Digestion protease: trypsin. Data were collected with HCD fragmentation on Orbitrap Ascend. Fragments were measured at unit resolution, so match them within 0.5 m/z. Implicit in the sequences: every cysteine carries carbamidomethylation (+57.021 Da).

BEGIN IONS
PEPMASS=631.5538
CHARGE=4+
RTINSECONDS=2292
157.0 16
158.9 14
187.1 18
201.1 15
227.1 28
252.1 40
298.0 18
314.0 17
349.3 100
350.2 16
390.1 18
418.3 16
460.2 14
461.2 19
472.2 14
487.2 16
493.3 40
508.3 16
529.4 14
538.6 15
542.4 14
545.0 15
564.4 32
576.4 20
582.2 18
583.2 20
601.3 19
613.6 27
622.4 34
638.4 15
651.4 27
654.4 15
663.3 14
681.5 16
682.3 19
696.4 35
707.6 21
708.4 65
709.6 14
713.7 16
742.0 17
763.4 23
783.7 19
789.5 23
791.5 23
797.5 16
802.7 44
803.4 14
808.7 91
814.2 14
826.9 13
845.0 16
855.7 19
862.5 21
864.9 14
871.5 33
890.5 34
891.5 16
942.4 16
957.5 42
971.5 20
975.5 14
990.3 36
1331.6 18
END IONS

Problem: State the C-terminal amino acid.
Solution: Residue: lysine (K).

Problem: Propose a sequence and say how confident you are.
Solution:
#1 VGEVCHITCK[Label:13C(6)15N(2)]PEYAYGSAGSPPK[Label:13C(6)15N(2)]: firm, 99%

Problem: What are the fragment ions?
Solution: y2 252.1, y3 349.3, y5 493.3, y6 564.4, y7 651.4, y8 708.4, y9 871.5, y10 942.4, y13 1331.6, y16++ 864.9, y18++ 990.3, y19+++ 713.7, y22+++ 808.7, b2 157.0, b6 682.3, b13++ 791.5, b14++ 826.9, y4-H2O 418.3, b17-H2O++ 971.5, y3 13C 350.2